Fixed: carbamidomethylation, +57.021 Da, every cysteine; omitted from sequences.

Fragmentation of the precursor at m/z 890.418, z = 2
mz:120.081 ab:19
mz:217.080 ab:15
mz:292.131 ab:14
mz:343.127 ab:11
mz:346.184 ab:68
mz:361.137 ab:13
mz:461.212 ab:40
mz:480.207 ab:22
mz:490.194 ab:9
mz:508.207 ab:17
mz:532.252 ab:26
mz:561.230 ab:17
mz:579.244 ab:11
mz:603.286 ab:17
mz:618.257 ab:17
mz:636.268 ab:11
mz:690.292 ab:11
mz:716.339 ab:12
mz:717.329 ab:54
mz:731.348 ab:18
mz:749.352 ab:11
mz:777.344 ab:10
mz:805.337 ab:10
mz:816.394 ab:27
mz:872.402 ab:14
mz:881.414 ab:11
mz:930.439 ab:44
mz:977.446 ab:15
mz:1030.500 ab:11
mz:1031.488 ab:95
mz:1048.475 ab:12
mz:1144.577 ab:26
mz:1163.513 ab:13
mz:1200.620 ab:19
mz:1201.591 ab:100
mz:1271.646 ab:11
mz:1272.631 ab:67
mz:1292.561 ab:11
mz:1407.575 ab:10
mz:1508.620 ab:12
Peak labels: 120.081 is F immonium, 217.080 is b2, 292.131 is int SGF, 343.127 is b4-H2O, 346.184 is y4, 361.137 is b4, 461.212 is y5, 480.207 is a5, 490.194 is b5-H2O, 508.207 is b5, 532.252 is y6, 561.230 is b6-H2O, 579.244 is b6, 603.286 is y7, 618.257 is b7-H2O, 636.268 is b7, 717.329 is y8, 731.348 is b8-H2O, 749.352 is b8, 816.394 is y9, 881.414 is p-H2O(2+), 930.439 is y10, 1031.488 is y11, 1144.577 is y12, 1201.591 is y13, 1272.631 is y14
Possible sequences:
1. TDSGFAGLTNVNAAN(+0.98)GGGR, probability 0.99
Modifications: deamidation on N15
Intensity explained: 82%
Backbone bonds with an ion: 13 of 18
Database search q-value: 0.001
From protein: Mannosyl-oligosaccharide alpha-1,2-mannosidase 1B (mns1B, Q2ULB2)
Taxon: Aspergillus oryzae
Precursor neutral mass: 1778.821 Da

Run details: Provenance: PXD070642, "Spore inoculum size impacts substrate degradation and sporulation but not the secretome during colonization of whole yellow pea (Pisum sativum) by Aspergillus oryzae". Species in the dataset: Lathyrus oleraceus and Aspergillus oryzae RIB40. Sample conditions: material: aqueous extract of colonized pea; time: 7 days; medium: whole yellow pea (solid-state fermentation). Protein cleavage by trypsin. Acquired on Orbitrap Exploris 480.